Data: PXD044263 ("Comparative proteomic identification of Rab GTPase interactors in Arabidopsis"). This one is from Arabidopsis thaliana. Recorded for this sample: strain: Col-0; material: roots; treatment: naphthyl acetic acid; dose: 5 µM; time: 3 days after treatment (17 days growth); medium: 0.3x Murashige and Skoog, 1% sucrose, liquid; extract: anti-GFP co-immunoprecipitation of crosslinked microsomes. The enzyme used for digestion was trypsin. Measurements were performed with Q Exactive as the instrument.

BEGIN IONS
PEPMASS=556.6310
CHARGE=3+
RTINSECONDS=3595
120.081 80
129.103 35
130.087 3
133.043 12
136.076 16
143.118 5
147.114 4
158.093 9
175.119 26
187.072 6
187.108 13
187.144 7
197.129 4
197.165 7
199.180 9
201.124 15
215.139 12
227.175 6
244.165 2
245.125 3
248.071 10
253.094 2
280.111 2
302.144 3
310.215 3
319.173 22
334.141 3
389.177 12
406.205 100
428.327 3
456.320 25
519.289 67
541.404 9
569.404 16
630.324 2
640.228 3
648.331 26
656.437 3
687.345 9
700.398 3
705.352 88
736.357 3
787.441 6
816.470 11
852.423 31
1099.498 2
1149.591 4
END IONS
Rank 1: KITLISC(+57.02)FGEISGSR (confidence 99%)
Elemental formula: C72H122N20O23S | Calculated monoisotopic mass: 1666.8712 Da | Share of listed intensity explained: 86% | Bond coverage: 10 of 14 | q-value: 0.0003 | Measured neutral mass: 1666.871 Da | Residues the ladder does not order: K1-L4, G13-S14
Labelled peaks:
imm. F 120.081
imm. C(cam) 133.043
y1-NH3 158.093
y1 175.119
internal GE 187.072
internal IT-CO 187.144
internal IT-H2O 197.129
internal LI-CO 199.180
internal IS 201.124
internal IT 215.139
internal LI 227.175
y2-NH3 245.125
internal SC(+57.02) 248.071
y3-NH3 302.144
y3 319.173
internal FGE 334.141
y4-NH3 389.177
y4 406.205
a4 428.327
b4 456.320
y5 519.289
a5 541.404
b5 569.404
y6-H2O 630.324
y6 648.331
b6 656.437
y7-H2O 687.345
y7 705.352
b7 816.470
y8 852.423
y10 1099.498
b10 1149.591